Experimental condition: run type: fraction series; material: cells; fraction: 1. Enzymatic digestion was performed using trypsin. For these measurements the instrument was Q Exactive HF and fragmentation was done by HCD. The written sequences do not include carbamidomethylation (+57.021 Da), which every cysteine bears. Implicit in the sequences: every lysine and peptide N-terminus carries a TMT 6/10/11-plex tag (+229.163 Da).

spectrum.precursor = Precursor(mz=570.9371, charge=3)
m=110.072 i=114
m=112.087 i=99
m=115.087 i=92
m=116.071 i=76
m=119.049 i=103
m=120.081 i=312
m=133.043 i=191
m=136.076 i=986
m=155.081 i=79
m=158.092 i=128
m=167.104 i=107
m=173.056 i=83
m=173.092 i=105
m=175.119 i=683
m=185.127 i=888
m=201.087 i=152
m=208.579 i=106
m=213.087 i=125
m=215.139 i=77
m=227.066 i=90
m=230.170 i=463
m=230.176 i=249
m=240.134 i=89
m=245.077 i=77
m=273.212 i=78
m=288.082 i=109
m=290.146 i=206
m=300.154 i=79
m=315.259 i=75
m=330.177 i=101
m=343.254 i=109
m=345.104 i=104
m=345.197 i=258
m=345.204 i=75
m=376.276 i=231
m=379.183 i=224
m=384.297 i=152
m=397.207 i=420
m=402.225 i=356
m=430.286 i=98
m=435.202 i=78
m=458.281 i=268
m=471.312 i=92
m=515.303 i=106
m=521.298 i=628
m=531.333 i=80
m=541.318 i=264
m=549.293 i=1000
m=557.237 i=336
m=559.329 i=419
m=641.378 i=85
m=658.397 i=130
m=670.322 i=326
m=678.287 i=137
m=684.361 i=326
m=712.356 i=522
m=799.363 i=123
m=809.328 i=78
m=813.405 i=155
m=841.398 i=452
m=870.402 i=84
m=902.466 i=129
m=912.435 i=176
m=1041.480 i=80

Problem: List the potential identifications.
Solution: DITVEDMNEMER
Conf.: 99%

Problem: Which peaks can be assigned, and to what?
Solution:
| m/z | ion |
|---|---|
| 175.119 | y1 |
| 435.202 | y3 |
| 678.287 | y5 |
| 809.328 | y6 |
| 345.197 | b1 |
| 458.281 | b2 |
| 559.329 | b3 |
| 658.397 | b4 |
| 902.466 | b6 |
| 158.092 | y1-NH3 |
| 541.318 | b3-H2O |
| 430.286 | a2 |
| 531.333 | a3 |
| 112.087 | immonium R-NH3 |
| 230.170 | cleaved tag |

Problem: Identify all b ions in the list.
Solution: b1, b2, b3, b4 and b6.

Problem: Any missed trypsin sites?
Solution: No, none.

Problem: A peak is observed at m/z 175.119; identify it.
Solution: The annotation at m/z 175.119 is y1, which stands for the last residue (R), charge 1+.

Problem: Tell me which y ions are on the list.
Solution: y1, y3, y5 and y6.